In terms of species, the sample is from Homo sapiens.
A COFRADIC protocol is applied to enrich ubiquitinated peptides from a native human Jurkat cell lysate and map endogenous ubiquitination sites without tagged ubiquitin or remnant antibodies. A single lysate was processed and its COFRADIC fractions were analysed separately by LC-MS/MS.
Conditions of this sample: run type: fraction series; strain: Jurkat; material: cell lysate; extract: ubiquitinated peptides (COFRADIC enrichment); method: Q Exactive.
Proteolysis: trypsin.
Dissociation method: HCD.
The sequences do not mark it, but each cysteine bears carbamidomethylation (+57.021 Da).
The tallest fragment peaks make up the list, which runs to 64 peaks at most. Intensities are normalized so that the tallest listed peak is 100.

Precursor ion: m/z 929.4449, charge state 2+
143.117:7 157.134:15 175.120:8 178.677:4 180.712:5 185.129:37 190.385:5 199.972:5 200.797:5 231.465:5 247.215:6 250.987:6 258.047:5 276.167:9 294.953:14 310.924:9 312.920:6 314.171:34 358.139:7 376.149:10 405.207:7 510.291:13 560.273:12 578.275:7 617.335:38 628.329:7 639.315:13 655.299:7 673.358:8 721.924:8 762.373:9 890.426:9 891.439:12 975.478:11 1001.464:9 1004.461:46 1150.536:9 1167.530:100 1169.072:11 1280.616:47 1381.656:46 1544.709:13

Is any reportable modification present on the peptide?
Yes. Present: deamidation on N12.

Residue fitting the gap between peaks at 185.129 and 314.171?
Spacing 129.042 -> glutamate (E), residue mass 129.043.

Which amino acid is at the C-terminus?
The residue is arginine (R).

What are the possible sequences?
ALEYTIYNQELN[Deamidated]ETR (prob. 0.90) or ALEYTIYNQ[Deamidated]ELNETR (prob. 0.10)
The doubt is over which residue is modified.

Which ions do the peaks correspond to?
- 157.134: a2
- 175.120: y1
- 185.129: b2
- 276.167: y2
- 314.171: b3
- 405.207: y3
- 560.273: b5-H2O
- 578.275: b5
- 673.358: b6-H2O
- 762.373: y6
- 890.426: y7
- 1004.461: y8
- 1167.530: y9
- 1280.616: y10
- 1381.656: y11
- 1544.709: y12

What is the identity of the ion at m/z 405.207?
m/z 405.207 = y3; the last 3 residues (ETR), charge 1+.

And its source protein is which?
Structural maintenance of chromosomes protein 3 (SMC3, Q9UQE7), residues 222 to 236.

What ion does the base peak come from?
Ion y9 is the peak at m/z 1167.530: the last 9 residues (YNQELNETR), charge 1+.

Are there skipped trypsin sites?
Count: 0.